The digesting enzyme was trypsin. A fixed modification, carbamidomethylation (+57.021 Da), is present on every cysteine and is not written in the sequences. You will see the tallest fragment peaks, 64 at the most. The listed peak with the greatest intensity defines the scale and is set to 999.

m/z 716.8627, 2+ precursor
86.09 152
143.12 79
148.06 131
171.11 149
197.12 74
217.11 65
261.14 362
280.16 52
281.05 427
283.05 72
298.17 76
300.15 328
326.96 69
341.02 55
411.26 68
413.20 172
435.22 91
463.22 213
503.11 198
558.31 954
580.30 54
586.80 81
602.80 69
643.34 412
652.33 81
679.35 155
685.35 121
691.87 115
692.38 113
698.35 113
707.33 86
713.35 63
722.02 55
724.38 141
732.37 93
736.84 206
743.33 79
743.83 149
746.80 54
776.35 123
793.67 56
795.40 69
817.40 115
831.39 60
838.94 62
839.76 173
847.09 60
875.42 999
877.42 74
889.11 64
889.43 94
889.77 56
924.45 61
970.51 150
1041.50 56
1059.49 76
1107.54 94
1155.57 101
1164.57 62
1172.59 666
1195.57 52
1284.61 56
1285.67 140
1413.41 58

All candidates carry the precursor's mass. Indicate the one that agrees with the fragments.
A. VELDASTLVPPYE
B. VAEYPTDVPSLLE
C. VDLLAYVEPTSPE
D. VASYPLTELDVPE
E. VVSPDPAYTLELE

Chosen: B (VAEYPTDVPSLLE). Totals of matched b and y ions: 2 for A, 12 for B, 2 for C, 3 for D and 4 for E.

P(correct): 99%
Marked peaks: 875.42: b8; 558.31: y5; 1172.59: b11; 261.14: y2; 300.15: b3; 463.22: b4; 413.20: internal PTDV; 970.51: y9; 171.11: b2; 1285.67: b12; 148.06: y1; 776.35: b7; 435.22: a4; 143.12: a2; 1059.49: b10; 298.17: internal PSL; 411.26: internal PSLL; 1041.50: b10-H2O